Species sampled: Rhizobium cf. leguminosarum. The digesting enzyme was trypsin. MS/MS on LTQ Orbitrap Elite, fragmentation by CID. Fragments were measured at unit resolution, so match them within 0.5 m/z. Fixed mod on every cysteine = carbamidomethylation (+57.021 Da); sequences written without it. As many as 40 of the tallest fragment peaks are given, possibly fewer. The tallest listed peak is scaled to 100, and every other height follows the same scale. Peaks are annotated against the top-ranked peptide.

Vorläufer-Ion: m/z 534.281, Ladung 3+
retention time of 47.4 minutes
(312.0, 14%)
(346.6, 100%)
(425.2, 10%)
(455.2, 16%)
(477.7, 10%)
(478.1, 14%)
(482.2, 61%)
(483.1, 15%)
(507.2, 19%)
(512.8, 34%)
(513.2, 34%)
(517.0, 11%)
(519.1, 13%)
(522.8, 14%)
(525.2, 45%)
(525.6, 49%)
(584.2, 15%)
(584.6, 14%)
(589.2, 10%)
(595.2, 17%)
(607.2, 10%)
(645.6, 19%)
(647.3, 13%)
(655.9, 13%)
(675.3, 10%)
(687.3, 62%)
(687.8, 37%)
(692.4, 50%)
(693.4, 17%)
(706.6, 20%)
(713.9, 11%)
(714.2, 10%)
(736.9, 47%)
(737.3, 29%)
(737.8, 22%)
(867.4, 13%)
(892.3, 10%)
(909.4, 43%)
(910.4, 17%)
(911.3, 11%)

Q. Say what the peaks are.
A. {"312.0": "y2", "425.2": "y3", "482.2": "y4", "595.2": "y5", "692.4": "y6", "346.6": "y6++", "477.7": "y8++", "687.3": "y12++", "736.9": "y13++", "647.3": "b6", "909.4": "b8", "455.2": "b8++", "589.2": "b11++", "713.9": "b13++", "675.3": "y6-NH3", "483.1": "y4 iso1", "693.4": "y6 iso1", "910.4": "b8 iso1"}

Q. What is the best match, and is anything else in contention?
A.
* KVSGFQM[Oxidation]DPLGIHR (confidence 0.99)

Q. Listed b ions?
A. b6, b8, b11 and b13.

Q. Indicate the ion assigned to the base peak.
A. You are looking at y6++ at m/z 346.6, which corresponds to the last 6 residues (PLGIHR), charge 2+.